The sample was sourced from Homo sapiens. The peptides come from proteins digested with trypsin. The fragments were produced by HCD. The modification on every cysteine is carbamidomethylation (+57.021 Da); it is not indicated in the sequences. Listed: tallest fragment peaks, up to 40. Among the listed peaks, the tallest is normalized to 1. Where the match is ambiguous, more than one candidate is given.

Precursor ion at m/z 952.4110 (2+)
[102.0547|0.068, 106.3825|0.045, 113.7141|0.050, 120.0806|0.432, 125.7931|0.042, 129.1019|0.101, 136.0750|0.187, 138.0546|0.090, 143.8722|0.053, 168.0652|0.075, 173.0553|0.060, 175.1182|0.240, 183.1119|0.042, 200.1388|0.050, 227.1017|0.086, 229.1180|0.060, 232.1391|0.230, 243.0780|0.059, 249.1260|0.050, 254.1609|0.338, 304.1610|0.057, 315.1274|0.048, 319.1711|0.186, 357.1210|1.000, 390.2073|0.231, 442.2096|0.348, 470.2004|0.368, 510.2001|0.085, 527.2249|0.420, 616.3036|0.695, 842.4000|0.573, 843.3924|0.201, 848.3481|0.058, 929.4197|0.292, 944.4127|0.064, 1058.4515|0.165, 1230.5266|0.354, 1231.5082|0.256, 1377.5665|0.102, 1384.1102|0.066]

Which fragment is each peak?
y1 (175.1182), y2 (232.1391), y3 (319.1711), y4 (390.2073), y6 (616.3036), y8 (842.4000), y9 (929.4197), y12 (1230.5266), b2 (243.0780), b3 (357.1210), b4 (470.2004), b5 (527.2249), b5-NH3 (510.2001), a4 (442.2096), internal GD (173.0553), internal PE (227.1017), immonium E (102.0547), immonium F (120.0806)

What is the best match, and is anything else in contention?
1. (-17.03)-QMNLGFGDESPEPEASGR	99%

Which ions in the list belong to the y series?
y1, y2, y3, y4, y6, y8, y9 and y12.

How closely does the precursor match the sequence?
Error in ppm: +1.1 (calculated m/z 952.4100).